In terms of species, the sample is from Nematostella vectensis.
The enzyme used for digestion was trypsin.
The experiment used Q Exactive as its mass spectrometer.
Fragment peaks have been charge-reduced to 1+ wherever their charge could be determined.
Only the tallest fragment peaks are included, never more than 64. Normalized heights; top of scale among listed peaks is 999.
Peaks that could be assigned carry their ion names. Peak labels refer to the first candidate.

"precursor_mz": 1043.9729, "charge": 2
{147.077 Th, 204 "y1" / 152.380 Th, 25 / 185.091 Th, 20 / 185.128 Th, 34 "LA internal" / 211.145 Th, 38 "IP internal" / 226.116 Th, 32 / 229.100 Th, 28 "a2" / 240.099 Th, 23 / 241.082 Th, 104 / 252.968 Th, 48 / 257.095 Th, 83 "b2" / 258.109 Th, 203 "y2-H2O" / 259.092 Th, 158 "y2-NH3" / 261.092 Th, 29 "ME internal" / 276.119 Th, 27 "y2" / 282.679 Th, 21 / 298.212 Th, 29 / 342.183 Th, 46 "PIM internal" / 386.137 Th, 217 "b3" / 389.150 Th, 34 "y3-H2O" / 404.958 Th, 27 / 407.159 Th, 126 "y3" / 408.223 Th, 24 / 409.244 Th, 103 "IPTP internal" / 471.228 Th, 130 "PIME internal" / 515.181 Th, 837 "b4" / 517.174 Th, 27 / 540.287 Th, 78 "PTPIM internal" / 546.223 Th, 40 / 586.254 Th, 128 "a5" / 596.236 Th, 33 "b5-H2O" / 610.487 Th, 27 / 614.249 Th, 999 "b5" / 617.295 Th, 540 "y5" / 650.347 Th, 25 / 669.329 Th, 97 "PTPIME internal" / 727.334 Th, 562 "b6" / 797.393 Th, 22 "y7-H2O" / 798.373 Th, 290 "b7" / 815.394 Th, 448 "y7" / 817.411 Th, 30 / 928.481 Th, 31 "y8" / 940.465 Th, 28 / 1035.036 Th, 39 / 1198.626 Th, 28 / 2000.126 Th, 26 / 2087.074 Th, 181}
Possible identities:
#1 C(pyrocam)IEEVLADMDIPTPIMEQ: 75%
#2 other: 25%